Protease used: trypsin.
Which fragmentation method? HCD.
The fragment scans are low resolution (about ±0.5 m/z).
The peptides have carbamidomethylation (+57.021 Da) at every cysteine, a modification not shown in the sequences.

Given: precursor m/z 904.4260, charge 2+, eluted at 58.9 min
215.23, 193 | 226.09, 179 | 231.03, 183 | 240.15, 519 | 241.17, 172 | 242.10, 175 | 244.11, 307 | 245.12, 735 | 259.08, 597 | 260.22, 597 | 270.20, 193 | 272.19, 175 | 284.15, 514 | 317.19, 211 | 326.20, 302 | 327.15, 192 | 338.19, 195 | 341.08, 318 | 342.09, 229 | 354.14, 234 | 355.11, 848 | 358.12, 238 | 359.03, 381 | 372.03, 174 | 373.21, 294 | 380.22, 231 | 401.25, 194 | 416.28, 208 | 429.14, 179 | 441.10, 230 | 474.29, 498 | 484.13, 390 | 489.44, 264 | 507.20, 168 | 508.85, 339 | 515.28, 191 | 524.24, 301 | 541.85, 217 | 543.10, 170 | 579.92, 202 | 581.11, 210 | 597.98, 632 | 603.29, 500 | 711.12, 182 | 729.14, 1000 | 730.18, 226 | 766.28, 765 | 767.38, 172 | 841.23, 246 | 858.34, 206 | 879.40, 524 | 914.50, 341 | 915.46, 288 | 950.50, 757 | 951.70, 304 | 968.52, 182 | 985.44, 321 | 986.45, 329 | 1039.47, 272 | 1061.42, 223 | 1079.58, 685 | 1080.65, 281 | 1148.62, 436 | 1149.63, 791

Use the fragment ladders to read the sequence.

Neutral mass 1806.837 Da (precursor m/z 904.4260, 2+).

y ladder as read from the C-terminus, with water plus a proton (19.018) as the base:
y? 373.21: +354.19 = a gap, not read here
y? 474.29: +101.08 = T
y? 603.29: +129.00 = E
y? 766.28: +162.99 = Y
y? 879.40: +113.12 = L/I
y? 950.50: +71.10 = A
y? 1079.58: +129.08 = E
From the last y ion to the whole peptide (MH+): 728.26 = a gap, not read here

b series, N-terminal end first, starting from the mass of a proton (1.007):
b? 240.15: +239.14 = a gap, not read here
b? 355.11: +114.96 = D
b? 484.13: +129.02 = E
b? 597.98: +113.85 = N
b? 729.14: +131.16 = M
b? 858.34: +129.20 = E

Putting the steps together: {239.14}DENMEALYET{354.19}. This is not a full sequence. L stands for leucine or isoleucine, which have the same mass.

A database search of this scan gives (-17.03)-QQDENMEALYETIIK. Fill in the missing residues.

239.14: (-17.03)-QQ, 239.091 by calculation
354.19: IIK, 354.263 by calculation
Its calculated mass is 1806.835 Da, and the precursor gives 1806.837.

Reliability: 99%
Marked peaks: 240.15 b2 | 242.10 y2-H2O | 338.19 b3-NH3 | 355.11 b3 | 373.21 y3 | 474.29 y4 | 484.13 b4 | 581.11 b5-NH3 | 597.98 b5 | 603.29 y5 | 711.12 b6-H2O | 729.14 b6 | 730.18 b6+i | 766.28 y6 | 767.38 y6+i | 841.23 b7-NH3 | 858.34 b7 | 879.40 y7 | 950.50 y8 | 951.70 y8+i | 1079.58 y9 | 1080.65 y9+i